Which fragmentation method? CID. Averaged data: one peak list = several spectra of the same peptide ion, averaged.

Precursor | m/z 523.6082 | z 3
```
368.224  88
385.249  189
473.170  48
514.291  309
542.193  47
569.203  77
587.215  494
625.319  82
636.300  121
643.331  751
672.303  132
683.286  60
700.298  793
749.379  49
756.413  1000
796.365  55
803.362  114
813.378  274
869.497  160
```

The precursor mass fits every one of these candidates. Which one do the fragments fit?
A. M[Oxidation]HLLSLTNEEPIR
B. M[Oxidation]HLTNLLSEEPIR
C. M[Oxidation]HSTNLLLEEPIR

(C)
Matched b and y ions stand at 3 for A, 3 for B and 9 for C.

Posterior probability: 0.99
Fragment assignments:
y3-NH3+: 368.224
y3+: 385.249
b4+: 473.170
y4+: 514.291
b5-H2O+: 569.203
b5+: 587.215
y5-H2O+: 625.319
b6-CH4SO+: 636.300
y5+: 643.331
a6+: 672.303
b6+: 700.298
b7-CH4SO+: 749.379
y6+: 756.413
b7+: 813.378
y7+: 869.497